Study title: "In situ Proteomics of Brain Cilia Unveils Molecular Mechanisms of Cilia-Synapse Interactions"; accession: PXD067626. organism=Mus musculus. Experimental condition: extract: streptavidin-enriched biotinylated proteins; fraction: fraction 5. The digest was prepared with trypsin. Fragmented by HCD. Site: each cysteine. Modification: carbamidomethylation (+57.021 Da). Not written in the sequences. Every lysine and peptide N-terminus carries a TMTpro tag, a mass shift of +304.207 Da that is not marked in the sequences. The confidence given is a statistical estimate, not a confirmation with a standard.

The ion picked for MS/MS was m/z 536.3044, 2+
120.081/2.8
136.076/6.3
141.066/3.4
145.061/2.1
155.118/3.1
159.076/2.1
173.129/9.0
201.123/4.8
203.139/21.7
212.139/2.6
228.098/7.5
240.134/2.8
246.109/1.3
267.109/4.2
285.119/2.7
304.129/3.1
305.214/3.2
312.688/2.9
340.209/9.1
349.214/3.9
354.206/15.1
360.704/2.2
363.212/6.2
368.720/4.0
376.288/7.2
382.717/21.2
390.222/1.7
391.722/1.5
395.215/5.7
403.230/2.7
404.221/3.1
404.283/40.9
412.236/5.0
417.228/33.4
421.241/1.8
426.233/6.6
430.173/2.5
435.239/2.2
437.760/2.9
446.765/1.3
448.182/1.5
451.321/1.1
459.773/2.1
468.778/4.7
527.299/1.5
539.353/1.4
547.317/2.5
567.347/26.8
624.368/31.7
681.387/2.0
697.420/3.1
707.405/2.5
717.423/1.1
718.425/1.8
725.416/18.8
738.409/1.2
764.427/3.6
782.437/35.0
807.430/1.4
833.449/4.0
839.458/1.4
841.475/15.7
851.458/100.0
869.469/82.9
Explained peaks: 851.458 [b6-18]; 869.469 [b6]; 404.283 [b1]; 782.437 [b5]; 624.368 [b3]; 567.347 [b2]; 203.139 [y2]; 725.416 [b4]; 841.475 [a6]; 173.129 [int(SL-28)]; 228.098 [int(TGS-18)]; 376.288 [a1]; 136.076 [immonium Y]; 201.123 [int(SL)]; 764.427 [b5-18]; 141.066 [int(GT-18)]; 305.214 [cleaved tag]; 697.420 [a4]; 707.405 [b4-18]; 159.076 [int(GT)]; 145.061 [int(GS)]; 527.299 [precursor-18^2+]; 539.353 [a2]; 246.109 [int(TGS)]
Candidate: VYGTGSLA [confident, 99%]
PTMs: only the fixed ones
Elemental formula: C42[13C]7H79N9[15N]2O15
Calculated monoisotopic mass: 1070.5933 Da
Explained intensity: 70%
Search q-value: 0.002
Organism: Mus musculus
Neutral mass: 1070.594 Da
Order not fixed by the main ion series: L7-A8